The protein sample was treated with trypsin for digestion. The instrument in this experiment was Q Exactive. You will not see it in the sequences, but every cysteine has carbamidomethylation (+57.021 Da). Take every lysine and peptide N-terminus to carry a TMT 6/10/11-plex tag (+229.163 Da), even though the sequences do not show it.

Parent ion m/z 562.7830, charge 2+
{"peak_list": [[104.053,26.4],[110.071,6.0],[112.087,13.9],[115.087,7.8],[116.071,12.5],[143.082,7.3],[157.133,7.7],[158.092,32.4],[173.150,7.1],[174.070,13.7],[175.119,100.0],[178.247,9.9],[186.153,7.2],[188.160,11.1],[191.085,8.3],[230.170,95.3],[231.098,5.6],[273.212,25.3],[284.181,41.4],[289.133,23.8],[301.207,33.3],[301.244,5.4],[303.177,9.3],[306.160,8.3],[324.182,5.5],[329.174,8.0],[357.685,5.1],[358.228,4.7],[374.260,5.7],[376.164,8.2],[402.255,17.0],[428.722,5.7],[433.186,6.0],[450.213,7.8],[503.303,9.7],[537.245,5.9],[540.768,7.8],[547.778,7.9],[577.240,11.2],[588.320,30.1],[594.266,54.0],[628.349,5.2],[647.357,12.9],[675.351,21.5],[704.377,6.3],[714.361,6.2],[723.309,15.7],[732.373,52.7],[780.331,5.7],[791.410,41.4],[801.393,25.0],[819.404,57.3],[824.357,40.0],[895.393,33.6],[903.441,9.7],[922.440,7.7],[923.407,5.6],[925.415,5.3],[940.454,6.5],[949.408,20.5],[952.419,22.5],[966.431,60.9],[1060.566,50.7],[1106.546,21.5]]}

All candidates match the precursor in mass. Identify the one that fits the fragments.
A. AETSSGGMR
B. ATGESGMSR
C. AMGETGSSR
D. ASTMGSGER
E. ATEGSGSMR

ATEGSGSMR, labeled E. Counting the matched b and y ions gives 6 for A, 10 for B, 3 for C, 3 for D and 13 for E.

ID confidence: very strong, 99%
Ion assignments: imm M = 104.053, imm R-NH3 = 112.087, y1-NH3 = 158.092, y1 = 175.119, whole tag = 230.170, internal TE = 231.098, a1 = 273.212, y2-NH3 = 289.133, b1 = 301.207, y2 = 306.160, a2 = 374.260, y3-NH3 = 376.164, b2 = 402.255, y4-NH3 = 433.186, y4 = 450.213, a3 = 503.303, y5 = 537.245, y6-NH3 = 577.240, b4 = 588.320, y6 = 594.266, a5 = 647.357, b5 = 675.351, a6 = 704.377, b6-H2O = 714.361, y7 = 723.309, b6 = 732.373, a7 = 791.410, b7-H2O = 801.393, b7 = 819.404, y8 = 824.357